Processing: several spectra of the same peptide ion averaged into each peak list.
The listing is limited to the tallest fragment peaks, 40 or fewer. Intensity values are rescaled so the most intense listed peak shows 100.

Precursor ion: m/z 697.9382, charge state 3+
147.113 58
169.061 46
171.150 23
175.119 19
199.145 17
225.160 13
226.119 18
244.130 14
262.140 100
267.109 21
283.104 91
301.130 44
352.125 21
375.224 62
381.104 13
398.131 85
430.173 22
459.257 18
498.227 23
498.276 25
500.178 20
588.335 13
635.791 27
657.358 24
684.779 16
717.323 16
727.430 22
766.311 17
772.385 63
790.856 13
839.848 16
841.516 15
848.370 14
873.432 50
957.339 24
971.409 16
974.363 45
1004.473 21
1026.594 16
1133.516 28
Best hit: E(pyro)GNDFYHEM(ox)TDS(ph)NVIDK
Confidence: 95%
Alternatives: none
Calculated monoisotopic mass: 2090.7929 Da
Organism: Escherichia coli
Fragment annotation:
mz,ion
262.140,y(2)
283.104,b(3)
398.131,b(4)
772.385,y(7)-H3PO4
375.224,y(3)
147.113,y(1)
873.432,y(8)-H3PO4
169.061,b(2)
974.363,b(8)
301.130,internal YH
957.339,b(8)-NH3
657.358,y(6)-H3PO4
430.173,internal YHE
267.109,internal HE
971.409,y(8)
244.130,y(2)-H2O
381.104,b(4)-NH3
588.335,y(5)

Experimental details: Species of origin: Escherichia coli. Acquired with HCD fragmentation.